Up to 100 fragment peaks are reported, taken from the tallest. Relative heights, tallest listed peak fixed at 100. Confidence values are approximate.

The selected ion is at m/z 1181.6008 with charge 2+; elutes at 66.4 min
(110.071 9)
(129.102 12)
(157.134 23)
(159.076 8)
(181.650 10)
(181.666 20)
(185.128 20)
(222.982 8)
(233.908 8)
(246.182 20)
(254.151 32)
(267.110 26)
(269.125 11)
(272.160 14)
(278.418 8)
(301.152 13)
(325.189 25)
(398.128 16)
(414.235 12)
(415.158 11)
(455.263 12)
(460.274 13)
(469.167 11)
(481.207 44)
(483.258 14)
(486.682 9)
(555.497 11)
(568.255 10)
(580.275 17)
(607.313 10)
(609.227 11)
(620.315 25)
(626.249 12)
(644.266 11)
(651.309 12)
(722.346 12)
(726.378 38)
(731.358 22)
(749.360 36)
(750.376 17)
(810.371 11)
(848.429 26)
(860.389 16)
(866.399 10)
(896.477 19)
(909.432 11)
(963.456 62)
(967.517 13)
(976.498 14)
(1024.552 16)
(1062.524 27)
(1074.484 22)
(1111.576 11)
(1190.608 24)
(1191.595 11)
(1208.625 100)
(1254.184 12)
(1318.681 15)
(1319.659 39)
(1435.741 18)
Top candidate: ALSAAGNGDAVVQPSGAGIHEVDVK (0.99)
Modifications: none; Molecular formula: C100H164N30O36; Calculated monoisotopic mass: 2361.1925 Da; Intensity explained: 53%; Bonds covered: 12 of 24; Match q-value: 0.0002; Taxon: Mycobacterium tuberculosis
Peak identities:
- 110.071: Imm-H
- 129.102: y1-H2O
- 157.134: a2
- 159.076: SA internal
- 185.128: b2
- 246.182: y2
- 254.151: b3-H2O
- 267.110: HE internal
- 272.160: b3
- 325.189: b4-H2O
- 414.235: b5
- 460.274: y4
- 481.207: HEVD internal
- 483.258: PSGAGI internal
- 726.378: y6
- 810.371: b10-H2O
- 896.477: y8
- 909.432: b11-H2O
- 967.517: y9
- 1024.552: y10
- 1111.576: y11
- 1190.608: y12-H2O
- 1191.595: y12-NH3
- 1208.625: y12
- 1318.681: y13-H2O
- 1319.659: y13-NH3
- 1435.741: y14

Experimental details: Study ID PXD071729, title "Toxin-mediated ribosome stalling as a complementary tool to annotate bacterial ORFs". Sample origin: Mycobacterium tuberculosis H37Rv. Peptides were produced with trypsin as the protease. Mass spectrometer: Orbitrap Eclipse.